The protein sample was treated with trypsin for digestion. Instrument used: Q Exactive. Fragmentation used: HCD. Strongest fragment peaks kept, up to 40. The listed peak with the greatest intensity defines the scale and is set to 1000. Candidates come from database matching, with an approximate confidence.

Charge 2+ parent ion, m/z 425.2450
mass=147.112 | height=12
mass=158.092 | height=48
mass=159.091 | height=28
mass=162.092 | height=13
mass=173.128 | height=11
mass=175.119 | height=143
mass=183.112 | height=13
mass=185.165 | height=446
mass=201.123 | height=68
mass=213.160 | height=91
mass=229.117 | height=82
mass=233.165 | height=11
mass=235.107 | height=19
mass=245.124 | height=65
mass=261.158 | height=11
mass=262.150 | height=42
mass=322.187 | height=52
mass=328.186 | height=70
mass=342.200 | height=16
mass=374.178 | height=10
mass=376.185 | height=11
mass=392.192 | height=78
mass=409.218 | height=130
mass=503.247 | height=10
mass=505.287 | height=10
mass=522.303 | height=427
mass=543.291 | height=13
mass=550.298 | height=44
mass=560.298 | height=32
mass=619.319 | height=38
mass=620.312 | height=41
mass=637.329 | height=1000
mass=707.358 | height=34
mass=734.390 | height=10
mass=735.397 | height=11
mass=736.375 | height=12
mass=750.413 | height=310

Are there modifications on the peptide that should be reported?
No modification to report.

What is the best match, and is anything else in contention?
VLDLFSR (99%)

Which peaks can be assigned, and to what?
175.119 → y1
262.150 → y2
409.218 → y3
522.303 → y4
637.329 → y5
750.413 → y6
213.160 → b2
328.186 → b3
158.092 → y1-NH3
245.124 → y2-NH3
392.192 → y3-NH3
619.319 → y5-H2O
185.165 → a2
201.123 → int(LD-CO)
229.117 → int(LD)
233.165 → int(LF-CO)
235.107 → int(FS)
261.158 → int(LF)
342.200 → int(LDL)
376.185 → int(DLF)

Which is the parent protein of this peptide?
N-acetyltransferase family 8 member 2 (Nat8f2, P85118), residues 17 to 23; number of other genes with the same peptide: 1.